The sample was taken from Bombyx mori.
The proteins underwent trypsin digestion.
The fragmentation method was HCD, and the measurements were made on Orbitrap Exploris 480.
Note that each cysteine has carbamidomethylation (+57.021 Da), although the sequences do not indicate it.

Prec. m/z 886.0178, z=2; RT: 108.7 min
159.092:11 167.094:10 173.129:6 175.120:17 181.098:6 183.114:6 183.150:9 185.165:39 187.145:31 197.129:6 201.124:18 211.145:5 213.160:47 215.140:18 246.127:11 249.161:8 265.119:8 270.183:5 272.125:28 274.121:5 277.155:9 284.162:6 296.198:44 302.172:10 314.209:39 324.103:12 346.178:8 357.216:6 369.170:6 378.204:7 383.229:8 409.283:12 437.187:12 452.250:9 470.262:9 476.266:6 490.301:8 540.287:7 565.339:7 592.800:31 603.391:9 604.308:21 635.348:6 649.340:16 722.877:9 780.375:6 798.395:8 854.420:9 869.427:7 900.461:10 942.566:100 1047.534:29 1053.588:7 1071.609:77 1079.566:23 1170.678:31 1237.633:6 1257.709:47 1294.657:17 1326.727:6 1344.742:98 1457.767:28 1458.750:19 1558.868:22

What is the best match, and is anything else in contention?
IVTISSVEPLEITITR
Chance of being right: 0.99

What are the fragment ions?
175.12: y1, 490.30: y4, 942.57: y8, 1071.61: y9, 1170.68: y10, 1257.71: y11, 1344.74: y12, 1558.87: y14, 213.16: b2, 314.21: b3, 1326.73: y12-H2O, 296.20: b3-H2O, 409.28: b4-H2O, 185.17: a2, 173.13: VT-CO internal, 183.11: VT-H2O internal, 183.15: PL-CO internal, 187.15: TI-CO internal, 197.13: TI-H2O internal, 201.12: VT internal, 211.15: PL internal, 215.14: TI internal, 284.16: TIS-H2O internal, 302.17: TIS internal

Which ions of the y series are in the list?
y1, y4, y8, y9, y10, y11, y12 and y14.

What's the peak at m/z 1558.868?
m/z 1558.868 corresponds to y14, i.e. the last 14 residues (TISSVEPLEITITR), charge 1+.

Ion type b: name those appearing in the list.
b2 and b3.

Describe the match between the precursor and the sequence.
Against the calculated m/z of 886.0142, the error is +4.1 ppm.